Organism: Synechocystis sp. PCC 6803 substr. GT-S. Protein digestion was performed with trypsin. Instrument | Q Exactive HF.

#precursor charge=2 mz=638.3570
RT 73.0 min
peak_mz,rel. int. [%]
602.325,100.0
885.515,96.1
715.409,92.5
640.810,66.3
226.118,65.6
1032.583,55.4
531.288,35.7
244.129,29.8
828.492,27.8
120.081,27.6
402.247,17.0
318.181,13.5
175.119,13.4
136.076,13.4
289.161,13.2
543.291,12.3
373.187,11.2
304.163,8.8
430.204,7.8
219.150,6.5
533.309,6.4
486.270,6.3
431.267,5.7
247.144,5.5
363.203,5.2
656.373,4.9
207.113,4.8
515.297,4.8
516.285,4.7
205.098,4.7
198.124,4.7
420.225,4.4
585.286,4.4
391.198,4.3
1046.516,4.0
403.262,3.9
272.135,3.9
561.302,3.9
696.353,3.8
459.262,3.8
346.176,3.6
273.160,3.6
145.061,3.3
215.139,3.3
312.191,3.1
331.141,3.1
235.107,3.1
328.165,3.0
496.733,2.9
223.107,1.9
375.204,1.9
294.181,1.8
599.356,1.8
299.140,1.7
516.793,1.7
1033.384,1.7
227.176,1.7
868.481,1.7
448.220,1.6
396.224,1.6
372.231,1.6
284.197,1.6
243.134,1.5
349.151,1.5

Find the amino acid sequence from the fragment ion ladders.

At charge 2+, a precursor m/z of 638.3570 gives a neutral mass of 1274.699 Da.

y series (read from the C-terminus; start 19.018, water plus a proton):
y1 175.119: +156.101 = R
y2 289.161: +114.042 = N
y3 402.247: +113.086 = L/I
y4 531.288: +129.041 = E
y5 602.325: +71.037 = A
y6 715.409: +113.084 = L/I
y7 828.492: +113.083 = L/I
y8 885.515: +57.023 = G
y9 1032.583: +147.068 = F
Delta (MH+ - last y): 243.12 = perhaps D + K, or R + S (order unknown)

b fragments, read from the N-terminus, starting with one proton (1.007):
b2 145.061: +144.054 = perhaps G + S (order unknown)
b3 244.129: +99.068 = V
b4 391.198: +147.069 = F
b5 448.220: +57.022 = G
b6 561.302: +113.082 = L/I

What the steps support is [144.054 Da]VFGLLAELNR; they leave the rest open. L = Leu or Ile.

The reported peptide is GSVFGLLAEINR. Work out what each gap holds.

- GS: calculated 144.053, observed 144.054
Total: 1274.698 Da calculated, 1274.699 Da from the precursor.

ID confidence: very strong, 99%
Assignments:
immonium F	120.081
b2	145.061
y1	175.119
internal FG	205.098
internal EI-CO	215.139
internal VF-CO	219.150
b3-H2O	226.118
internal LL	227.176
internal EI	243.134
b3	244.129
internal VF	247.144
y2-NH3	272.135
internal GLL	284.197
y2	289.161
internal VFG	304.163
internal FGL	318.181
a4	363.203
b4-H2O	373.187
b4	391.198
y3	402.247
a5	420.225
b5-H2O	430.204
internal FGLL	431.267
b5	448.220
y9++	516.793
y4	531.288
a6	533.309
b6-H2O	543.291
b6	561.302
y5	602.325
b7-H2O	656.373
y6	715.409
y7	828.492
y8-NH3	868.481
y8	885.515
y9	1032.583